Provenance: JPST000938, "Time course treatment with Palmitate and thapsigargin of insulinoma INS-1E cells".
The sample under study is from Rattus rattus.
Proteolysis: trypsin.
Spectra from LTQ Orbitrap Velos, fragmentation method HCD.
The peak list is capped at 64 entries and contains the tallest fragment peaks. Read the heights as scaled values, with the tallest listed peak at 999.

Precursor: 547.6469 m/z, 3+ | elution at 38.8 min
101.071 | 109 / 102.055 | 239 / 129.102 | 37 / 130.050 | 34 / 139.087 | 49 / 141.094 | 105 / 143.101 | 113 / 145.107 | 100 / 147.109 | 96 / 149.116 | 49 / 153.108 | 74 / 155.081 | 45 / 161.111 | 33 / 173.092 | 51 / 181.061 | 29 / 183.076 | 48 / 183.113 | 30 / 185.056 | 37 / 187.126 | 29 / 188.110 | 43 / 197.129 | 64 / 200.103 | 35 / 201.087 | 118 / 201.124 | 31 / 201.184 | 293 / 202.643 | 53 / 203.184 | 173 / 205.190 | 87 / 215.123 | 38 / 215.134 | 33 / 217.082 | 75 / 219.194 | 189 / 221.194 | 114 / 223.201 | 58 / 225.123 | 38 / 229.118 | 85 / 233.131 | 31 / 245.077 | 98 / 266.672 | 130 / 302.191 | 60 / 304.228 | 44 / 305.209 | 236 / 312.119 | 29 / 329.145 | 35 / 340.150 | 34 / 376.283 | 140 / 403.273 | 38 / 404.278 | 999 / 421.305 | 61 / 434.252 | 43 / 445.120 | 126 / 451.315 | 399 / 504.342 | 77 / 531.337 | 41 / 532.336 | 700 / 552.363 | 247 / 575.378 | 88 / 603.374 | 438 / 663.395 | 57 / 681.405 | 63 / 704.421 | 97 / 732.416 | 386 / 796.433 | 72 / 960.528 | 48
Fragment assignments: 451.32 is y1 +K[iTRAQ8plex], 552.36 is y2 +T, 681.41 is y3 +E, 796.43 is y4 +D, 404.28 is b1 +[iTRAQ8plex]-V, 532.34 is b2 +Q, 603.37 is b3 +A, 732.42 is b4 +E, 960.53 is b6 +LD, 663.40 is y3-18, 376.28 is a1, 504.34 is a2, 575.38 is a3, 704.42 is a4, 173.09 is int. AE-28, 183.08 is int. AE-18, 200.10 is int. QA, 201.09 is int. AE, 201.12 is int. LD-28, 217.08 is int. DE-28, 229.12 is int. LD, 245.08 is int. DE, 329.15 is int. QAE, 101.07 is Q immonium, 102.06 is E immonium, 305.21 is cleaved tag
Best candidate: [iTRAQ8plex]-VQAELDETK[iTRAQ8plex]
P(correct): 99%
PTMs: an iTRAQ 8-plex tag on the N-terminus and an iTRAQ 8-plex tag on K9 | Elemental formula: C57[13C]14H121N17[15N]2O24 | Calculated monoisotopic mass: 1639.9242 Da | Matched intensity: 65% | Neutral mass: 1639.919 Da | Order taken from the database: none